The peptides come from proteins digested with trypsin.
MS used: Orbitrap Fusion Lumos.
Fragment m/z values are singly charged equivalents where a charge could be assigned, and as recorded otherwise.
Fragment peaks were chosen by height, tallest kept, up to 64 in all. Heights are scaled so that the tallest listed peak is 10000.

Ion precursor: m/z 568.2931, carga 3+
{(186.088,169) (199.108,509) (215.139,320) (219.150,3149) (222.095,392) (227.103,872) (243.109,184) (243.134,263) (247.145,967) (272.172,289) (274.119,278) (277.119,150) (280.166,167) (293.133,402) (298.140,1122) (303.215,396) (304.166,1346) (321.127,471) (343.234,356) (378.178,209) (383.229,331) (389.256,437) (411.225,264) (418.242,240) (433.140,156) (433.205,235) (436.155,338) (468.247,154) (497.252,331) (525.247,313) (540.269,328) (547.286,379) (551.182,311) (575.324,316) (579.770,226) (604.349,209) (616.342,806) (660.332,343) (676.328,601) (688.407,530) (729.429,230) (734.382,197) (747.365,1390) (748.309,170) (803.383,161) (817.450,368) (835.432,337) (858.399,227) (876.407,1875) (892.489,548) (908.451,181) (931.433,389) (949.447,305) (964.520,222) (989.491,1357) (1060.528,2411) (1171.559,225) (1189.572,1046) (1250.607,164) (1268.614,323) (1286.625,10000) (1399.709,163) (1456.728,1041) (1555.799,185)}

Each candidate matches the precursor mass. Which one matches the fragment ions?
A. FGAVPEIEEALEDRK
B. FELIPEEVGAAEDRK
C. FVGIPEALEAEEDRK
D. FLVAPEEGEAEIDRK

FVGIPEALEAEEDRK, listed as C.

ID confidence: 0.99
Ion assignments:
199.108: int(PE-28)
215.139: int(LE-28)
219.150: a2
227.103: int(PE)
243.134: int(LE)
247.145: b2
298.140: int(PEA)
303.215: y2
304.166: b3
411.225: int(IPEA)
418.242: y3
540.269: int(PEALE)
547.286: y4
676.328: y5
747.365: y6
858.399: y7-18
876.407: y7
989.491: y8
1060.528: y9
1171.559: y10-18
1189.572: y10
1268.614: y11-18
1286.625: y11
1399.709: y12
1456.728: y13
1555.799: y14